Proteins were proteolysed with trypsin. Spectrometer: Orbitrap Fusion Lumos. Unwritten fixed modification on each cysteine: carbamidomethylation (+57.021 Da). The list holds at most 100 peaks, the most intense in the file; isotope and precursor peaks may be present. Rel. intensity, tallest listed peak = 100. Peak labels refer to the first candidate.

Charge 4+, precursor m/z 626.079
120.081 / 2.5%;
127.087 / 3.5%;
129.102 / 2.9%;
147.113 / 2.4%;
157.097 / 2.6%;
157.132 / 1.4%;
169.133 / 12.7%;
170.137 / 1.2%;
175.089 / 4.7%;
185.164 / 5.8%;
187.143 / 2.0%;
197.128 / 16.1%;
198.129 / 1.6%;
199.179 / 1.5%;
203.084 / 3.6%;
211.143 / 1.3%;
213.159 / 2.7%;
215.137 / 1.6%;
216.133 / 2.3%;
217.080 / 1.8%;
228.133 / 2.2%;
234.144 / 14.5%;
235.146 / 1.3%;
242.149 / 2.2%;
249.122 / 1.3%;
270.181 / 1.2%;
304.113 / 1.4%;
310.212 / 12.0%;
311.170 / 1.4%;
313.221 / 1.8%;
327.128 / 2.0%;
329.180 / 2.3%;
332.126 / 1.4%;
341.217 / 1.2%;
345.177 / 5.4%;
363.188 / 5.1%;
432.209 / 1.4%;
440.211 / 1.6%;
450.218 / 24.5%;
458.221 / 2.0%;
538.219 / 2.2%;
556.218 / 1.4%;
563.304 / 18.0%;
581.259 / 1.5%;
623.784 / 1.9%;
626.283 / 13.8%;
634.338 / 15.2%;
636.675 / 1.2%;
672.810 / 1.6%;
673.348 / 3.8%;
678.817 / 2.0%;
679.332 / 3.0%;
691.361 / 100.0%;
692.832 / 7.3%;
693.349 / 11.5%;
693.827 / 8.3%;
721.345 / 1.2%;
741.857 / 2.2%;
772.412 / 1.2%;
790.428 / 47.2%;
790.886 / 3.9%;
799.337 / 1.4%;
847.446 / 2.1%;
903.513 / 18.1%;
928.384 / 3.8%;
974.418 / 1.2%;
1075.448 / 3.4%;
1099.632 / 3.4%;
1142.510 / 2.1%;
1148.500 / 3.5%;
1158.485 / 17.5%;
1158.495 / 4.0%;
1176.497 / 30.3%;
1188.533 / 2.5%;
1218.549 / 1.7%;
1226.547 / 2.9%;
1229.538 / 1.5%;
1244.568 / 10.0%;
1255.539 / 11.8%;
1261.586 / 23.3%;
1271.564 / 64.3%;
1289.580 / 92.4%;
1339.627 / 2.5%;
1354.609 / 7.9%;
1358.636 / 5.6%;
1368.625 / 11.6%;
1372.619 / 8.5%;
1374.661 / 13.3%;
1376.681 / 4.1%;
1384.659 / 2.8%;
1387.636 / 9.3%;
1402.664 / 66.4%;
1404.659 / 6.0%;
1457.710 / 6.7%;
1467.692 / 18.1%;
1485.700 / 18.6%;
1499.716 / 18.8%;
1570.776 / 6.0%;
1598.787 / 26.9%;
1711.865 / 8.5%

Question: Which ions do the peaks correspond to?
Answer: 147.113 -> y1 +K, 234.144 -> y2 +S, 363.188 -> y3 +E, 450.218 -> y4 +S, 563.304 -> y5 +L, 634.338 -> y6 +A, 691.361 -> y7 +G, 790.428 -> y8 +V, 903.513 -> y9 +L, 1099.632 -> y11 +PV, 203.084 -> b2 +AM, 332.126 -> b3 +E, 556.218 -> b5 +SH, 799.337 -> b7 +KD, 928.384 -> b8 +E, 1075.448 -> b9 +F, 1176.497 -> b10 +T, 1289.580 -> b11 +I, 1402.664 -> b12 +I, 1499.716 -> b13 +P, 1598.787 -> b14 +V, 1711.865 -> b15 +L, 129.102 -> y1-H2O, 216.133 -> y2-H2O, 345.177 -> y3-H2O, 432.209 -> y4-H2O, 673.348 -> y7-H2O, 772.412 -> y8-H2O, 1158.485 -> b10-H2O, 1271.564 -> b11-H2O, 1384.659 -> b12-H2O, 692.832 -> b12-H2O(2+), 790.886 -> b14-H2O(2+), 175.089 -> a2, 1148.500 -> a10, 1261.586 -> a11, 1374.661 -> a12, 157.097 -> int. VG, 169.133 -> int. PV-CO, 185.164 -> int. VL-CO, 187.143 -> int. TI-CO, 197.128 -> int. PV, 211.143 -> int. IP, 213.159 -> int. VL, 215.137 -> int. TI, 217.080 -> int. ES, 228.133 -> int. VGA, 242.149 -> int. GAL, 249.122 -> int. FT, 270.181 -> int. LVG, 304.113 -> int. SES, 310.212 -> int. IPV, 329.180 -> int. GALS, 341.217 -> int. LVGA, 120.081 -> imm. F, 170.137 -> int. PV-CO iso1, 198.129 -> int. PV iso1, 235.146 -> y2 iso1

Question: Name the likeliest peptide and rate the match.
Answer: AMESHKDEFTIIPVLVGALSESK
Probability: 99%

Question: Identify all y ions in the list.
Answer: y1, y2, y3, y4, y5, y6, y7, y8, y9 and y11.